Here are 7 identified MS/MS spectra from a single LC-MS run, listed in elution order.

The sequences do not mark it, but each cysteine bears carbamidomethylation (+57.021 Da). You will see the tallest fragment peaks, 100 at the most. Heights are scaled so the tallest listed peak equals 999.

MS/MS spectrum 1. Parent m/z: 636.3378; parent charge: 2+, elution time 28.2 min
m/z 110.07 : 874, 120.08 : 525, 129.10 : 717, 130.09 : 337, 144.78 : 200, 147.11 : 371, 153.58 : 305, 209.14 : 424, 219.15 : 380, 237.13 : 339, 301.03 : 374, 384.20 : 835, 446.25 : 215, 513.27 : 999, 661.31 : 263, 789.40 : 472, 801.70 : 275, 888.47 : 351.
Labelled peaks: 110.07 -> imm. H, 120.08 -> imm. F, 129.10 -> y1-18, 130.09 -> y1-17, 147.11 -> y1, 209.14 -> VH-28 internal, 219.15 -> a2, 237.13 -> VH internal, 384.20 -> b3, 513.27 -> y9(2+), 789.40 -> y7, 888.47 -> y8
Possible identities: {"FVHVNQTGLEK": "90%"}
Matched intensity: 80%
Source protein: histidine kinase (NITMOv2_3631, A0A0K2GGD8)
Observed mass: 1270.661 Da

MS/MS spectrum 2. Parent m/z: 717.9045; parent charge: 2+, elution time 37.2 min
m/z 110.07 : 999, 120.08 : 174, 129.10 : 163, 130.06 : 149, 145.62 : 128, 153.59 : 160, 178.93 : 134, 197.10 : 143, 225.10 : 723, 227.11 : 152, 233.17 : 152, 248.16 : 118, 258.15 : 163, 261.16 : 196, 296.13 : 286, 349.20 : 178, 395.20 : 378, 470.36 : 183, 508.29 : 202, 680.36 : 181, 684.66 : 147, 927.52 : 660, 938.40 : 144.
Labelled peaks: 110.07 -> imm. H, 129.10 -> y1-18, 197.10 -> a2, 225.10 -> b2, 248.16 -> y2, 258.15 -> SAV internal, 296.13 -> b3, 395.20 -> b4, 508.29 -> b5, 927.52 -> y9
Possible identities: {"HSAVLPIGGQNLTK": "90%"}
Matched intensity: 65%
Source protein: Cell division protein FtsA (ftsA, A0A0K2G7Y0)
Observed mass: 1433.794 Da

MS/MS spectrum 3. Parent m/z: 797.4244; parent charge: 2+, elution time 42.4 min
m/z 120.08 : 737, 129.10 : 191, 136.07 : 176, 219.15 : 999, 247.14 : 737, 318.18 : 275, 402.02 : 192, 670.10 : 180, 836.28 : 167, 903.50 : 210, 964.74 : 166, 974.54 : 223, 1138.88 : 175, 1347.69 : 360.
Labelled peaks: 120.08 -> imm. F, 129.10 -> y1-18, 219.15 -> a2, 247.14 -> b2, 318.18 -> b3, 903.50 -> y8, 974.54 -> y9, 1347.69 -> y14
Possible identities: {"FVASGGTASLDEAIKK": "90%"}
Matched intensity: 78%
Source protein: Pyruvate:ferredoxin oxidoreductase gamma subunit (porC, A0A0K2G9G6)
Observed mass: 1592.834 Da

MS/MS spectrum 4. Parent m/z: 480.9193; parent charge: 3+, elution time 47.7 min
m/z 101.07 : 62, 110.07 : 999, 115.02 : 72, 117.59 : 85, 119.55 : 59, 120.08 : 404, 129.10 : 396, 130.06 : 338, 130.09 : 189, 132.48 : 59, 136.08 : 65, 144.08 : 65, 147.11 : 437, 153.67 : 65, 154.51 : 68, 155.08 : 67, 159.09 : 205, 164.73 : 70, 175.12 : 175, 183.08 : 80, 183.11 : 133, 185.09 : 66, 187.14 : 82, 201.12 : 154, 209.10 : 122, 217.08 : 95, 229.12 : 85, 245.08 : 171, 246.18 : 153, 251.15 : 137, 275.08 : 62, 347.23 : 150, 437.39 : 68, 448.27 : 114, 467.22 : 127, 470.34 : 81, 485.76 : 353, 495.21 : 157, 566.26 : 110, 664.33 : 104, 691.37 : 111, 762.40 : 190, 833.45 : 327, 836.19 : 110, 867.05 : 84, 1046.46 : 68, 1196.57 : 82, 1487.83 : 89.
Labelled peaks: 110.07 -> imm. H, 129.10 -> y1-18, 130.09 -> y1-17, 147.11 -> y1, 159.09 -> imm. W, 201.12 -> a2, 209.10 -> HA internal, 217.08 -> DE-28 internal, 229.12 -> b2, 245.08 -> DE internal, 246.18 -> y2, 251.15 -> LH internal, 347.23 -> y3, 448.27 -> y4, 485.76 -> y9(2+), 495.21 -> DELH internal, 664.33 -> y12(2+), 691.37 -> y6, 833.45 -> y8
Possible identities: {"IDELHAAGWTTVK": "99%"}
Matched intensity: 59%
Source protein: Uncharacterized protein (NITMOv2_1458, A0A0K2GAB3)
Observed mass: 1439.736 Da

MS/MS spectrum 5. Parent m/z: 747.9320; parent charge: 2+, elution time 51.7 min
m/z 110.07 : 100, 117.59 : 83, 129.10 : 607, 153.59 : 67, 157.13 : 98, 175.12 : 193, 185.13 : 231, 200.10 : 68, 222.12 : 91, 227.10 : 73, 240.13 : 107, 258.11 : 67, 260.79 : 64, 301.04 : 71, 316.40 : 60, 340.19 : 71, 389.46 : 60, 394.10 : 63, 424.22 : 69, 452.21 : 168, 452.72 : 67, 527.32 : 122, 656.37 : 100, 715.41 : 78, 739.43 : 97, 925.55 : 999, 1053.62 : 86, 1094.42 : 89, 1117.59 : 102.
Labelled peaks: 157.13 -> a2, 175.12 -> y1, 185.13 -> b2, 258.11 -> AGE internal, 424.22 -> b5-18, 527.32 -> y9(2+), 715.41 -> y6, 739.43 -> precursor-17(2+), 925.55 -> y8, 1053.62 -> y9
Possible identities: {"LAAGEKPLLQALDR": "90%"}
Matched intensity: 49%
Source protein: ATP phosphoribosyltransferase regulatory subunit (hisZ, A0A0K2GGU9)
Observed mass: 1493.849 Da

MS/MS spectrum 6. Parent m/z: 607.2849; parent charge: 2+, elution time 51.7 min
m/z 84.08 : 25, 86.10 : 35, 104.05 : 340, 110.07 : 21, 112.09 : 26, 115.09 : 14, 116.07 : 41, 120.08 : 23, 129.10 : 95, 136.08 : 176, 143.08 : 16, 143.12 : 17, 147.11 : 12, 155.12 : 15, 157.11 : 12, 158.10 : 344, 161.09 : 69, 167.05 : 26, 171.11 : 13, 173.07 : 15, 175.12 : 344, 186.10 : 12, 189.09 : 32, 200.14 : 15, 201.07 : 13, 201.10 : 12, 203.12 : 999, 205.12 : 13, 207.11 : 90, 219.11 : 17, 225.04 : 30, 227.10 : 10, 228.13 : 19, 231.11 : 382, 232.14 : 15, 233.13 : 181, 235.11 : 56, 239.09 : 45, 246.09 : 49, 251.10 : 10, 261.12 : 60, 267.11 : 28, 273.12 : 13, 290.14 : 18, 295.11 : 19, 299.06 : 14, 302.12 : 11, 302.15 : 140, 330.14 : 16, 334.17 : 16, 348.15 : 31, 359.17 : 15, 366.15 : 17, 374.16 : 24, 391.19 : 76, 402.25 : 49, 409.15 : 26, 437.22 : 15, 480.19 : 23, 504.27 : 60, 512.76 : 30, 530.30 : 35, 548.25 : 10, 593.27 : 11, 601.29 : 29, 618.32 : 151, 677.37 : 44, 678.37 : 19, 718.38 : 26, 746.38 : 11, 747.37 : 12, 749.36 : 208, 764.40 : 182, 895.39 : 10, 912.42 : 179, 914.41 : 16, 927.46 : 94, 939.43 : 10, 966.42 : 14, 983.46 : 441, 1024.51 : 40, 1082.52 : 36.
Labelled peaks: 86.10 -> imm. L/I, 104.05 -> imm. M, 112.09 -> imm. R-17, 136.08 -> imm. Y, 143.12 -> VA-28 internal, 157.11 -> y1-18, 171.11 -> VA internal, 175.12 -> y1, 200.14 -> NI-28 internal, 203.12 -> a2, 207.11 -> AY-28 internal, 228.13 -> NI internal, 231.11 -> b2, 235.11 -> AY internal, 246.09 -> MN internal, 267.11 -> YM-28 internal, 273.12 -> y2-17, 290.14 -> y2, 295.11 -> YM internal, 302.15 -> b3, 334.17 -> VAY internal, 359.17 -> MNI internal, 366.15 -> AYM internal, 374.16 -> y3-17, 391.19 -> y3, 409.15 -> YMN internal, 480.19 -> AYMN internal, 504.27 -> y4, 601.29 -> y5-17, 618.32 -> y5, 749.36 -> y6, 895.39 -> y7-17, 912.42 -> y7, 966.42 -> y8-17, 983.46 -> y8, 1082.52 -> y9
Possible identities: {"MVAYMNITDR": "99%"}
Matched intensity: 69%
Source protein: Aconitate hydratase A (acnA, A0A0K2G845)
Observed mass: 1212.555 Da

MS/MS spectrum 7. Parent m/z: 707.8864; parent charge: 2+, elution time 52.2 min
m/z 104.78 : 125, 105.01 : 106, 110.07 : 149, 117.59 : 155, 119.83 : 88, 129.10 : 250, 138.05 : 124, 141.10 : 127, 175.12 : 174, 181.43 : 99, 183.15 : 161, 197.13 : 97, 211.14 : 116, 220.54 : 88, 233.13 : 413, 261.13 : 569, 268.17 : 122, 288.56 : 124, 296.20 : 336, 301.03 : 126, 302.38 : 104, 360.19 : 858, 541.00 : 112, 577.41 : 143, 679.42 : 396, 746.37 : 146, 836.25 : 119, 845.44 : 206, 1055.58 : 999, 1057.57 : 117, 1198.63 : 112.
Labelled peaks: 175.12 -> y1, 183.15 -> PI-28 internal, 197.13 -> b2-64, 211.14 -> PI internal, 233.13 -> a2, 261.13 -> b2, 296.20 -> b3-64, 360.19 -> b3, 746.37 -> y6, 845.44 -> y7, 1055.58 -> y9
Possible identities: {"M[Oxidation]LVPIVVEQTNR": "90%"}
Matched intensity: 59%
Source protein: ATP-dependent Clp protease proteolytic subunit (clpP, A0A0K2G6Z7)
Observed mass: 1413.758 Da

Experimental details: The origin of the sample is Nitrospira moscoviensis. Sample conditions: run type: fraction series; strain: M-1; genome: NZ_CP011801.1; material: cells; medium: NOB mineral salts medium with nitrite; setting: membrane bioreactor, steady state; extract: soluble protein fraction, high pH reversed-phase fractionated; fraction: high pH fraction 5. Protease for the digest: trypsin. Mass spectrometer used: Q Exactive.